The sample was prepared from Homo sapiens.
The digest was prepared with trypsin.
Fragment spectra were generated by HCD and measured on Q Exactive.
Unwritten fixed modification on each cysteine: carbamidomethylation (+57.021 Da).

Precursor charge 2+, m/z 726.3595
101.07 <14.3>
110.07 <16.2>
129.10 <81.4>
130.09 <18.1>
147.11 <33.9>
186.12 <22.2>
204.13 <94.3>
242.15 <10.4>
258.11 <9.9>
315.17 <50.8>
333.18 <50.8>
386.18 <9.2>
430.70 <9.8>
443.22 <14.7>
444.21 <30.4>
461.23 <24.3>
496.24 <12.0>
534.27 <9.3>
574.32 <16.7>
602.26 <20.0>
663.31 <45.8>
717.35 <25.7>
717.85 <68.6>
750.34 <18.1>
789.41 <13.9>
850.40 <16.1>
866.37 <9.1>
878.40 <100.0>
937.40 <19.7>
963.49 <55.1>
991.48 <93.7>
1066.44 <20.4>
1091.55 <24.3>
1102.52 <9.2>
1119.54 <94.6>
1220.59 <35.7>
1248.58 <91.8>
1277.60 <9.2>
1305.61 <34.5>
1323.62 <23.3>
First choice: REFTESQLQEGK
P(correct): 0.99
Precursor error: -0.5 ppm | Share of listed intensity explained: 91% | Backbone bonds with an ion: 8 of 11 | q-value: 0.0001 | Taxon: Homo sapiens | Measured neutral mass: 1450.704 Da | Residues the ladder does not order: R1-T4
Peak annotations: 147.11 (y(1)), 204.13 (y(2)), 333.18 (y(3)), 461.23 (y(4)), 574.32 (y(5)), 789.41 (y(7)), 534.27 (b(4)), 663.31 (b(5)), 750.34 (b(6)), 878.40 (b(7)), 991.48 (b(8)), 496.24 (b(8)^2+), 1119.54 (b(9)), 1248.58 (b(10)), 1305.61 (b(11)), 129.10 (y(1)-H2O), 130.09 (y(1)-NH3), 186.12 (y(2)-H2O), 315.17 (y(3)-H2O), 443.22 (y(4)-H2O), 444.21 (y(4)-NH3), 1277.60 (y(11)-H2O), 430.70 (b(7)-H2O^2+), 1102.52 (b(9)-NH3), 850.40 (a(7)), 963.49 (a(8)), 1091.55 (a(9)), 1220.59 (a(10)), 717.35 (parent-H2O^2+), 717.85 (parent-NH3^2+), 242.15 (int. QL), 258.11 (int. QE), 101.07 (immonium Q)
Probable co-eluting peptide: TFHEASEDCISR, 2+, precursor 726.31. Ions: 386.18 (b(3)), 866.37 (y(7)), 937.40 (y(8)), 1066.44 (y(9))